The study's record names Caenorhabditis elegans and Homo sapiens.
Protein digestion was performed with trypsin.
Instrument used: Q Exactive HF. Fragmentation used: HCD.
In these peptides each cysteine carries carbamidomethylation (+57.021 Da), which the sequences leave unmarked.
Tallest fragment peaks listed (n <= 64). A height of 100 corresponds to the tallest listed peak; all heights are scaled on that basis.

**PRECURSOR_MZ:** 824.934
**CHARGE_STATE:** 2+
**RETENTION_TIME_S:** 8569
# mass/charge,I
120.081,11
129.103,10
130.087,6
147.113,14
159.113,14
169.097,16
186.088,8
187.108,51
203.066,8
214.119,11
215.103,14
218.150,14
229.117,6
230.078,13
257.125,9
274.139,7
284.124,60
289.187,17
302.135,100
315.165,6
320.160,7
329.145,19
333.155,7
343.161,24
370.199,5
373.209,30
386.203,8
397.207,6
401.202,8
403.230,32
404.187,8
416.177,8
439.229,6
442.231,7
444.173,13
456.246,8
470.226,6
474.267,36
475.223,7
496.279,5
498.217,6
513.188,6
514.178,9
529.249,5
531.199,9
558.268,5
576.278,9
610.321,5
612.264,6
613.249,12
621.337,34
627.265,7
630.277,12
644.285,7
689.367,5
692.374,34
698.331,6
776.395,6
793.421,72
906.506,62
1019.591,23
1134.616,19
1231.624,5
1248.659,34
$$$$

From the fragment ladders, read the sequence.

Precursor m/z 824.934 at 2+ works out to 1647.853 Da neutral mass.

y ions: C-terminus first, starting mass water plus a proton (19.018):
y1 147.113: +128.095 = K
y2 218.150: +71.037 = A
y3 289.187: +71.037 = A
y4 403.230: +114.043 = N
y5 474.267: +71.037 = A
y6 621.337: +147.070 = F
y7 692.374: +71.037 = A
y8 793.421: +101.047 = T
y9 906.506: +113.085 = L/I
y10 1019.591: +113.085 = L/I
y11 1134.616: +115.025 = D
y12 1248.659: +114.043 = N
MH+ exceeds the last y ion by 400.20, corresponding to a gap (residues unknown)

b series (read from the N-terminus; start 1.007, a proton):
b2 187.108: +186.101 = a gap that fits S + V (order open)
b3 302.135: +115.027 = D
b4 401.202: +99.067 = V
b6 630.277: +229.075 = a gap that fits D + N (order open)

Result: <gap 186.101>DVNDLLTAFANAAK, incomplete where a mass is shown. Mass does not tell L from I, so L stands for either.

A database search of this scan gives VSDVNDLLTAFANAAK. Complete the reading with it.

The gap of 186.101 is VS, calculated 186.100.
Peptide mass: 1647.847 Da (calculated).

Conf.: near certain
Annotated peaks: imm. F at 120.081; y1-H2O at 129.103; y1-NH3 at 130.087; y1 at 147.113; a2 at 159.113; b2-H2O at 169.097; int(AN) at 186.088; b2 at 187.108; int(SD) at 203.066; int(VN) at 214.119; int(DV) at 215.103; y2 at 218.150; int(DL) at 229.117; int(ND) at 230.078; int(ANA) at 257.125; a3 at 274.139; b3-H2O at 284.124; y3 at 289.187; b3 at 302.135; int(TAF) at 320.160; int(DVN) at 329.145; int(FAN) at 333.155; int(NDL) at 343.161; a4 at 373.209; y4-NH3 at 386.203; b4 at 401.202; y4 at 403.230; int(SDVN) at 416.177; int(VNDL) at 442.231; int(DVND) at 444.173; int(NDLL) at 456.246; y5 at 474.267; b5-NH3 at 498.217; b6-H2O at 612.264; b6-NH3 at 613.249; y6 at 621.337; b6 at 630.277; y7 at 692.374; y8-NH3 at 776.395; y8 at 793.421; y9 at 906.506; y10 at 1019.591; y11 at 1134.616; y12-NH3 at 1231.624; y12 at 1248.659